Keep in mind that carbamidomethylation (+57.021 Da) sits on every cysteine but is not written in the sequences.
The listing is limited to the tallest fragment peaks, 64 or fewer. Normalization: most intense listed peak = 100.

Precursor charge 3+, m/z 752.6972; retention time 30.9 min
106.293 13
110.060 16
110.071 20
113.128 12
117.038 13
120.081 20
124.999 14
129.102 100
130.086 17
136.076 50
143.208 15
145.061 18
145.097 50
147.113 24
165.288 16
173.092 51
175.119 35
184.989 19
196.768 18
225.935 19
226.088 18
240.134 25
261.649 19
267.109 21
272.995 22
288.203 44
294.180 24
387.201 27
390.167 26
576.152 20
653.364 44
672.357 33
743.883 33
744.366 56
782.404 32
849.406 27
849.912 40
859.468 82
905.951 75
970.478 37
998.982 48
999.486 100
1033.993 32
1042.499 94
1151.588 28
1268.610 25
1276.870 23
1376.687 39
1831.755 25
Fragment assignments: 110.071 is imm(H) | 120.081 is imm(F) | 129.102 is y1-H2O+ | 130.086 is y1-NH3+ | 145.097 is a2+ | 147.113 is y1+ | 173.092 is b2+ | 849.912 is y16-NH3++ | 970.478 is y18++ | 998.982 is y19++ | 999.486 is y19++ isotope | 1033.993 is y20-NH3++ | 1042.499 is y20++
Putative peptide: TASGSHVVM[+15.9949]PATIGSFSVCFGK
Assignment confidence: 60%
Other candidates: something unlisted (40%)
Neutral mass: 2255.070 Da

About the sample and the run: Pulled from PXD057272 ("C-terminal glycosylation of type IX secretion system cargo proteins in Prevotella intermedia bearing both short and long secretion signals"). The analysed material came from Prevotella intermedia ATCC 25611 = DSM 20706. Sample conditions: strain: ATCC 25611; medium: brain-heart infusion and tryptic soy broth with hemin, vitamin K and cysteine; time: 24 h growth. The digestion used trypsin. The mass spectrometer used for acquisition was Orbitrap Fusion Lumos.